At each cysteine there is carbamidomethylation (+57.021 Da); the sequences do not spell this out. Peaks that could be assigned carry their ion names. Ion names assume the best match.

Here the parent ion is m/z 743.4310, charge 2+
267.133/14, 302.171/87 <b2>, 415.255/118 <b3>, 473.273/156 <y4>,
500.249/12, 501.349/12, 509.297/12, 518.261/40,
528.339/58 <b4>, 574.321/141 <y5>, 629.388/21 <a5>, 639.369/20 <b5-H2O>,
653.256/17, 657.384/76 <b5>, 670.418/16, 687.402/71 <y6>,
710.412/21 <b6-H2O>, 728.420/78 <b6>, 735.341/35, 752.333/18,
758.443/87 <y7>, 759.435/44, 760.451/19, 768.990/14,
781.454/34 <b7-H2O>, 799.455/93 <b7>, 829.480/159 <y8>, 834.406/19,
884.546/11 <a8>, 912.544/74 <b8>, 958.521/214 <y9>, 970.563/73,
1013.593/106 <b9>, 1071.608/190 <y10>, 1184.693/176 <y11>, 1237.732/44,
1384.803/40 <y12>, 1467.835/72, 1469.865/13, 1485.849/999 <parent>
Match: TK(lac)LLEAAITPQTK, probability 0.90
PTMs: lactylation on K2 | Calculated mass: 1484.8450 Da | Bond coverage: 9 of 12 | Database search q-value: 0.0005 | Protein: Cystathionine gamma-lyase (Cth, Q8VCN5) | Protein's organism: Mus musculus | Observed mass: 1484.847 Da | Residues the ladder does not order: P10-K13

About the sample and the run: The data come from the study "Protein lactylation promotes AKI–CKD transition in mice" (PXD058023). The biological material was derived from Mus musculus. Proteolysis: trypsin. Measured on timsTOF Pro. Fragment m/z values are singly charged equivalents where a charge could be assigned, and as recorded otherwise.